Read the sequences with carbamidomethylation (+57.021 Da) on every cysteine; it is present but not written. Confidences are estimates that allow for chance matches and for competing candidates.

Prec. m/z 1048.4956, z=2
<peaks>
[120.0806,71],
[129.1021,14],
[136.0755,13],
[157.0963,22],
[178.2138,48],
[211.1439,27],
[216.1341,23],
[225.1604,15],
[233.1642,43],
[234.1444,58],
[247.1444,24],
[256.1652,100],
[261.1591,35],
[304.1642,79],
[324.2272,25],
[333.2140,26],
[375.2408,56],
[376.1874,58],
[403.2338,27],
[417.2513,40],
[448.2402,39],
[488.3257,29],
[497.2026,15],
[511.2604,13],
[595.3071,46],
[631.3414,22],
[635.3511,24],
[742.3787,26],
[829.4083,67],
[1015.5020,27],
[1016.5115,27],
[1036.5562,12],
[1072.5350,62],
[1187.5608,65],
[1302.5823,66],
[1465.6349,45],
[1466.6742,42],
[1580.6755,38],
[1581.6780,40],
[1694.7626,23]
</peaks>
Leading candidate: VGVFLDYDN[Deamidated]GSVSFFDVSK
Posterior probability: 99%
PTMs: deamidation on N9; Precursor error: -0.9 ppm; Observed mass: 2094.977 Da; Stretches of unproven order: V1-G2, S11-V12, S18-K19
Peaks accounted for: 234.1444 y2, 333.2140 y3, 448.2402 y4, 595.3071 y5, 742.3787 y6, 829.4083 y7, 1015.5020 y9, 1072.5350 y10, 1187.5608 y11, 1302.5823 y12, 1465.6349 y13, 1580.6755 y14, 157.0963 b2, 256.1652 b3, 403.2338 b4, 631.3414 b6, 216.1341 y2-18, 129.1021 a2, 375.2408 a4, 233.1642 int FL-28, 247.1444 int VF, 261.1591 int FL, 304.1642 int GVF, 376.1874 int FLD, 417.2513 int GVFL, 497.2026 int SFFD, 120.0806 imm. F, 136.0755 imm. Y, 1016.5115 y9+i, 1581.6780 y14+i

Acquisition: The sample: run type: standard; material: synthetic tryptic peptide pool. MS2 spectra: HCD, acquired on Orbitrap Fusion ETD. Origin: chemical peptide synthesis.